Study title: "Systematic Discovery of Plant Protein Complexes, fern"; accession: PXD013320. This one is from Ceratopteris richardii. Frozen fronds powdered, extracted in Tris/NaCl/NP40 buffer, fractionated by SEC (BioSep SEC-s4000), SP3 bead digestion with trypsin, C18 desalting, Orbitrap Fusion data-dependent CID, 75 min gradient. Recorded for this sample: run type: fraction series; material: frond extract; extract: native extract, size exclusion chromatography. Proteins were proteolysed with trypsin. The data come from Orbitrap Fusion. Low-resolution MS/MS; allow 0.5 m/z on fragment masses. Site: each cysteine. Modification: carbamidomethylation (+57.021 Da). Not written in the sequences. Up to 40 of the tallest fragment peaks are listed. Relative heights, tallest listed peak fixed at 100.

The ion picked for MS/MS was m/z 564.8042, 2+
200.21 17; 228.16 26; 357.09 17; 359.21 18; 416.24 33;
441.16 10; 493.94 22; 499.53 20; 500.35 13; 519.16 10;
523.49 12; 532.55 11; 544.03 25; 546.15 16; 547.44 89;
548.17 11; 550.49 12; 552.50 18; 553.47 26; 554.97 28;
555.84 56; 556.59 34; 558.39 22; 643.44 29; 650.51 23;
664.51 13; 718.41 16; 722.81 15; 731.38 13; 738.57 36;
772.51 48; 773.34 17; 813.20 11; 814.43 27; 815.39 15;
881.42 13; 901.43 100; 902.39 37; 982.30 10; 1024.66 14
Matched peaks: a2 200.21; b2 228.16; b3 357.09; y3 359.21; y4 416.24; precursor-H2O^2 555.84; precursor-NH3^2 556.59; y6 643.44; y7 772.51; y7 13C 773.34; y8 901.43; y8 13C 902.39
Rank 1: NLEENLGALR
Estimated confidence: confident
Backbone bonds with an ion: 5 of 9
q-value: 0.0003
From protein: NADP-dependent oxidoreductase domain-containing protein (KP509_12G090200, A0A8T2TQP6)
Residues: 268-277
Taxon: Ceratopteris richardii